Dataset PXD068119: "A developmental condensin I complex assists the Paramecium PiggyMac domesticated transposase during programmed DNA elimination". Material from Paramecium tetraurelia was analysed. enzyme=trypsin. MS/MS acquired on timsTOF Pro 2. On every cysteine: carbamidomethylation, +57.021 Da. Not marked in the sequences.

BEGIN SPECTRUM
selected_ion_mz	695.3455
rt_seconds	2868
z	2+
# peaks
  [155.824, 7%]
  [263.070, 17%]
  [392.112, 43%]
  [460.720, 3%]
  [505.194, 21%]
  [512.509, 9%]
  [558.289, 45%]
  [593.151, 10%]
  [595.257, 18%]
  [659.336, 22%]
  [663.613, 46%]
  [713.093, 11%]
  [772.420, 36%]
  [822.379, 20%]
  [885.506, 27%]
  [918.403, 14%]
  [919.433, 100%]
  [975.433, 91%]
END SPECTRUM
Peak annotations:
m/z 558.289: y5
m/z 659.336: y6
m/z 772.420: y7
m/z 885.506: y8
m/z 263.070: b2
m/z 392.112: b3
m/z 505.194: b4
Candidate sequences:
1. M(ox)DELLLTPEGQK	probable, 90%
Chemical formula: C59H100N14O22S | Monoisotopic mass: 1388.6857 Da | Explained intensity: 39% | Bonds covered: 6 of 11 | Neutral mass: 1388.676 Da